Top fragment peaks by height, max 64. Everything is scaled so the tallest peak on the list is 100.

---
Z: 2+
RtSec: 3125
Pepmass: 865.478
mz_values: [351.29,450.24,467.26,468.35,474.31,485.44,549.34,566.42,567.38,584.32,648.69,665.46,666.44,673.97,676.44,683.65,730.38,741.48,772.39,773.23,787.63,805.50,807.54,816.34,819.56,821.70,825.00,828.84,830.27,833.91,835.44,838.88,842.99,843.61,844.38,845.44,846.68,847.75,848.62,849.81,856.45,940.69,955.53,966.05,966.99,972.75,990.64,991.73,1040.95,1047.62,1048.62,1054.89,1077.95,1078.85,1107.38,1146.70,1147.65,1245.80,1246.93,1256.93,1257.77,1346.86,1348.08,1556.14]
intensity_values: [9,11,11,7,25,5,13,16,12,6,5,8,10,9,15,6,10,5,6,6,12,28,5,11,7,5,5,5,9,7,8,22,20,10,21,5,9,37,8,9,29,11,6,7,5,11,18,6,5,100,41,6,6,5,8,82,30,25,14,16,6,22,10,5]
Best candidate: VGNLTVVGK(cam)ESDSVLR - 75%; else VGNLTVVGKE(cam)SDSVLR - 10%
Localization is not certain.
Protein match: Aspartate aminotransferase, cytoplasmic (Got1, P05201)
Position in protein: 268-283
Ion assignments for the leading candidate:
474.31	y4
676.44	y6 +SD
805.50	y7 +E
990.64	y8 +K(cam)
1047.62	y9 +G
1146.70	y10 +V
1245.80	y11 +V
1346.86	y12 +T
673.97	y12(2+)
787.63	y14(2+) +NL
816.34	y15(2+) +G
485.44	b5
584.32	b6 +V
683.65	b7 +V
467.26	b5-H2O
566.42	b6-H2O
665.46	b7-H2O
666.44	b7-NH3
856.45	precursor-H2O(2+)
991.73	y8 M+1
1048.62	y9 M+1
1147.65	y10 M+1
1246.93	y11 M+1

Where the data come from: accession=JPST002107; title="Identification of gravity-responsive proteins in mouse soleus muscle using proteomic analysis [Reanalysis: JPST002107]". Species sampled: Mus musculus. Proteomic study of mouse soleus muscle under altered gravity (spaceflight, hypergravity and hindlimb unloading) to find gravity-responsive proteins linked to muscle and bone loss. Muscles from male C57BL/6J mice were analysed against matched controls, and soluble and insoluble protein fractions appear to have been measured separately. Digestion protease: trypsin. Spectra from LTQ Orbitrap Elite, fragmentation method CID. MS2 resolution: low (0.5 m/z tolerance).